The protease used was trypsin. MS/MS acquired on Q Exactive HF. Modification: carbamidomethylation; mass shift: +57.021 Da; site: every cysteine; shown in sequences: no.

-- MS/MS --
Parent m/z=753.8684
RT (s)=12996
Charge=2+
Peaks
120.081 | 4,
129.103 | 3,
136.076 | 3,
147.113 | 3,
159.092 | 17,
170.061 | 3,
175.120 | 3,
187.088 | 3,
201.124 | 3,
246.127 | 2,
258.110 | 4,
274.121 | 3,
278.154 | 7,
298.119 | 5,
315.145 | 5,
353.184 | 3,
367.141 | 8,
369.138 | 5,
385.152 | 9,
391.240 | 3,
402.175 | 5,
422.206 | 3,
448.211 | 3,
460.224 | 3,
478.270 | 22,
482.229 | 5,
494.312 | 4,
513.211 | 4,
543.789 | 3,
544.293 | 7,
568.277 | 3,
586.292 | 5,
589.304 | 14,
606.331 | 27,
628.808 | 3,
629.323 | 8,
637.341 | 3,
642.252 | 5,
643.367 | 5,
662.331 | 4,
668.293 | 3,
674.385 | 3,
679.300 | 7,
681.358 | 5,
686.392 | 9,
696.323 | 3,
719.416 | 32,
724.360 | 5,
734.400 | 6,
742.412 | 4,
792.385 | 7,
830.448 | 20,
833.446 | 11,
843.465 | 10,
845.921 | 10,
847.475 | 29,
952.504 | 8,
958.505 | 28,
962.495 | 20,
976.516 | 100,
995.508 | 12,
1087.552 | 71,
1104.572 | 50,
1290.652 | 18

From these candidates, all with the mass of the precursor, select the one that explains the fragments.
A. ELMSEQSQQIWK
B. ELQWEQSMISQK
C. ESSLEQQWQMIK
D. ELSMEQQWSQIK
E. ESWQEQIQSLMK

Option E: ESWQEQIQSLMK. b and y ions with a match: 1 for A, 2 for B, 4 for C, 1 for D and 10 for E.

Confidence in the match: near certain
Assigned peaks: y8 976.516, y9-NH3 1087.552, y9 1104.572, y6 719.416, y7 847.475, y8-H2O 958.505, y5 606.331, y4 478.270, y7-NH3 830.448, y10 1290.652, imm(W) 159.092, y5-NH3 589.304, b3-H2O 385.152, y2 278.154, b5-H2O 642.252, int. SWQ 402.175, int. WQ 315.145, b4-H2O 513.211, int. QE 258.110, y1-H2O 129.103, y3 391.240, int. SW 274.121, y1 147.113, int. SL 201.124, y9-H2O^2+ 543.789, int. QSLM 460.224